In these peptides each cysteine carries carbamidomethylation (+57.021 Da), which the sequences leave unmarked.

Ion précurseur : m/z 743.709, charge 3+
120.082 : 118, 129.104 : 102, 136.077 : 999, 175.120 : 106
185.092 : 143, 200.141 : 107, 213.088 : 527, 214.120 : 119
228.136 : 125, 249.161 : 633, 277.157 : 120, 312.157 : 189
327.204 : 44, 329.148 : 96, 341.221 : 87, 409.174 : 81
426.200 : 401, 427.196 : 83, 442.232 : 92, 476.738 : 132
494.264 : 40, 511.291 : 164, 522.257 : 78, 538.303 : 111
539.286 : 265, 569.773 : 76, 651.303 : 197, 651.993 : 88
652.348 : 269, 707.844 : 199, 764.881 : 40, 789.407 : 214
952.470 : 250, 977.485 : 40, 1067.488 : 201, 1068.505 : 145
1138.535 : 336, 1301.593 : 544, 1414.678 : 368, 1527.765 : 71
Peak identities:
175.120 y(1)
538.303 y(4)
652.348 y(5)
789.407 y(6)
952.470 y(7)
476.738 y(7)^2
1067.488 y(8)
1138.535 y(9)
569.773 y(9)^2
1301.593 y(10)
651.303 y(10)^2
1414.678 y(11)
707.844 y(11)^2
1527.765 y(12)
277.157 b(2)
249.161 a(2)
185.092 internal-PD-CO
200.141 internal-NI-CO
213.088 internal-PD
214.120 internal-VN
228.136 internal-NI
312.157 internal-PDV
327.204 internal-VNI
329.148 internal-DVN
341.221 internal-NII
426.200 internal-PDVN
442.232 internal-DVNI
539.286 internal-PDVNI
136.077 immonium Y
First choice: LYPDVNIIYADYHNSLYR
Match probability: 99%
Alternatives: none
Modified residues: none
Chemical formula: C104H149N25O30
Calculated monoisotopic mass: 2228.0902 Da
Explained intensity: 88%

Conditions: The biological material was derived from Arabidopsis thaliana. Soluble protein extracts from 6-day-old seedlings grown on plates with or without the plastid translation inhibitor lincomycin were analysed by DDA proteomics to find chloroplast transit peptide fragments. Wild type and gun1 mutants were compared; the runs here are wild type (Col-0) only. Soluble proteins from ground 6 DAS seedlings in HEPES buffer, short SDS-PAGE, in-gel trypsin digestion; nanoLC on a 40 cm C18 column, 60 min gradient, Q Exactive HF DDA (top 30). Conditions of this sample: strain: Col-0; genotype: wild type; material: seedlings (cotyledons); treatment: lincomycin; time: 6 days after sowing; extract: soluble protein fraction. Cleavage enzyme: trypsin.